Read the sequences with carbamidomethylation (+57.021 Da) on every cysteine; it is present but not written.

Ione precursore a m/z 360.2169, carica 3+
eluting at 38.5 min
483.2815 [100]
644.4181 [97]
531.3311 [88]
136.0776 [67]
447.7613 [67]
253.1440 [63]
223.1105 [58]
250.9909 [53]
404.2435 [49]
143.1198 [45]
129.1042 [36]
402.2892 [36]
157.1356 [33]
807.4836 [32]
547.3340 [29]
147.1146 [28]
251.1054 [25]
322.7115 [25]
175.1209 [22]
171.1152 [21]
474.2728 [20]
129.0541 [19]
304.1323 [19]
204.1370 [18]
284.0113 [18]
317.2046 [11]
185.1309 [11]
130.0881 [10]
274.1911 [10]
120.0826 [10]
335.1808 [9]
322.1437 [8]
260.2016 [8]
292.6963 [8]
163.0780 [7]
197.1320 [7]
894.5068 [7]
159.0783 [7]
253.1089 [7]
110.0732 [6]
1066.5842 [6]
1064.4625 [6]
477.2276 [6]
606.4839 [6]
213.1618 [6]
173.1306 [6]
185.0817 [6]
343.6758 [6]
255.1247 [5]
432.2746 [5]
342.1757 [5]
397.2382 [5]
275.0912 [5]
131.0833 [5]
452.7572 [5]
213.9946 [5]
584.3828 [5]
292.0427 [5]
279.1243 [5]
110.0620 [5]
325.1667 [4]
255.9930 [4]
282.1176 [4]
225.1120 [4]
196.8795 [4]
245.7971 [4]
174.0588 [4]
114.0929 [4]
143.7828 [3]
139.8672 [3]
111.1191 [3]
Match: LASYLEKVR
Probability: 0.85
Other possibilities: something else (confidence 0.15)
Mods: none
Bond coverage: 8 of 8
Order taken from the database: none
Annotation:
internal-AS-CO	131.0833
Imm-Y	136.0776
a_2	157.1356
internal-AS	159.0783
y_1	175.1209
b_2	185.1309
internal-SY-CO	223.1105
internal-SY	251.1054
y_2	274.1911
internal-ASY-H2O	304.1323
internal-ASY	322.1437
y_5++	322.7115
y_3	402.2892
y_6++	404.2435
y_7++	447.7613
y_8-H2O++	474.2728
y_8++	483.2815
y_4	531.3311
y_5	644.4181
y_6	807.4836
y_7	894.5068

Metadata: The biological source of the sample is Homo sapiens. The proteins had been digested by trypsin. Fragmentation = HCD.